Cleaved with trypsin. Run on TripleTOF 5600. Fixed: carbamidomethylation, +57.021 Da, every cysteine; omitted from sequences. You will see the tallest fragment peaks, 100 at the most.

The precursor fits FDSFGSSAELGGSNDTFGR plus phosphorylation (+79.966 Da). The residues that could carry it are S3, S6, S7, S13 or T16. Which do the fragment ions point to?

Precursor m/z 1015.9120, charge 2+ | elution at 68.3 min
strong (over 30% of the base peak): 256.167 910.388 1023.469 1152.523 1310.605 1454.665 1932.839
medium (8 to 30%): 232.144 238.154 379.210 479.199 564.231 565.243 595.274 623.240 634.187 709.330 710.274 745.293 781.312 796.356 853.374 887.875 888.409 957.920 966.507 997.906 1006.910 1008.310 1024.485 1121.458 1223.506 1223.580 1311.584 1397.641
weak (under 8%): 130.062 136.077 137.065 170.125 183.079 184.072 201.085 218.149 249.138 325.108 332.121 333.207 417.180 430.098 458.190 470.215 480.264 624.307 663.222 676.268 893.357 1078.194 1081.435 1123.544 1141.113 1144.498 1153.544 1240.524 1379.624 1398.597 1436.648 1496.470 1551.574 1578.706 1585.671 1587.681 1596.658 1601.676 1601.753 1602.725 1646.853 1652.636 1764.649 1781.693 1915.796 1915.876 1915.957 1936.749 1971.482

Looking at b5 at 634.187, y14 at 1397.641 and y15 at 1454.665, the match is with S3, not with S6. The evidence from y13 at 1310.605, y14 at 1397.641 and y15 at 1454.665 fits S3 and not S7. Compatible with y9 at 910.388, y10 at 1023.469 and y11 at 1152.523: S3. Not compatible: S13. Result: site S3, FDS(+79.97)FGSSAELGGSNDTFGR.

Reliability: firm, 99%
Annotation:
y2	232.14
b3-H3PO4	332.12
y3	379.21
b3	430.10
b4-H3PO4	479.20
y4	480.26
y5	595.27
b6-H3PO4	623.24
b5	634.19
y6	709.33
b7-H3PO4	710.27
b8-H3PO4	781.31
y7	796.36
y8	853.37
y9-NH3	893.36
y9	910.39
precursor-H2O++	1006.91
y10	1023.47
y11	1152.52
y12	1223.58
y13	1310.61
y14-H2O	1379.62
y14	1397.64
y15-H2O	1436.65
y15	1454.67
b15	1551.57
b16	1652.64
b17-H2O	1781.69